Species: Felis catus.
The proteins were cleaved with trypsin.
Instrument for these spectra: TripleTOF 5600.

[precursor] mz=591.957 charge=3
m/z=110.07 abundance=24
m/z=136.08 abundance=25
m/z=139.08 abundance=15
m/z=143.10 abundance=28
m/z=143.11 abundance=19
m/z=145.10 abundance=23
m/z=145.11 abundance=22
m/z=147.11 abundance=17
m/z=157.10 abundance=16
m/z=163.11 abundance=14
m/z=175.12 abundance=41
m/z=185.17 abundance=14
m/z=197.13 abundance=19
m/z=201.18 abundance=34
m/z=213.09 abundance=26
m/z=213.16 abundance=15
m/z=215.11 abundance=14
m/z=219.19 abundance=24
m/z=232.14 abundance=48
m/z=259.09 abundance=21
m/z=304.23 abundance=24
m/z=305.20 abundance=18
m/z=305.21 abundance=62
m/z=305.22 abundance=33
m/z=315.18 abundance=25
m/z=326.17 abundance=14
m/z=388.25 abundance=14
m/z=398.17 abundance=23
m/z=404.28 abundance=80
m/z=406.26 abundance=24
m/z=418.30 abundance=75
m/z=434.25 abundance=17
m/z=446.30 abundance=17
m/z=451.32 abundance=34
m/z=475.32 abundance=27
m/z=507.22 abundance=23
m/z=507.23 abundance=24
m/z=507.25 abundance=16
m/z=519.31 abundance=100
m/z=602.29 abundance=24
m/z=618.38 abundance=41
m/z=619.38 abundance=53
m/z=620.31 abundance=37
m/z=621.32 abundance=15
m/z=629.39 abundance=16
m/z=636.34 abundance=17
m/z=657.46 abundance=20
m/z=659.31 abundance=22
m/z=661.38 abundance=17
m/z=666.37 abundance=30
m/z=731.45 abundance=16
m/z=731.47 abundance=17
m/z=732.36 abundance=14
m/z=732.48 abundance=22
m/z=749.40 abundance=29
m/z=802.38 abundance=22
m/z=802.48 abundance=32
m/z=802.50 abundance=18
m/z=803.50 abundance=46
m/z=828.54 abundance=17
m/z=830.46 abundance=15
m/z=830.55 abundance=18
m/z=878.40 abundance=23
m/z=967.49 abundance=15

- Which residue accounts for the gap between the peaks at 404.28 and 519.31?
  The distance between the peaks is 115.03, which fits the residue mass of aspartate (D), 115.03.

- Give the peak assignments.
  175.12 = y1 +R; 507.23 = y4 +SNM; 620.31 = y5 +I; 878.40 = y7 +EE; 404.28 = b1 +(+304.21)-V; 519.31 = b2 +D; 666.37 = b3 +F; 749.40 = b4-H2O

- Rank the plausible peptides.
  (+304.21)-VDFTEEEISNMR, 99%

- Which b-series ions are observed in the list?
  b1, b2 and b3.

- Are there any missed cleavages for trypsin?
  No missed cleavages.

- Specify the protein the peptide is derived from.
  IQ motif containing GTPase activating protein 2 (IQGAP2, A0ABI7Z515), residues 220 to 231.

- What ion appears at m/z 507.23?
  m/z 507.23 is labelled y4, which refers to the last 4 residues (SNMR), charge 1+.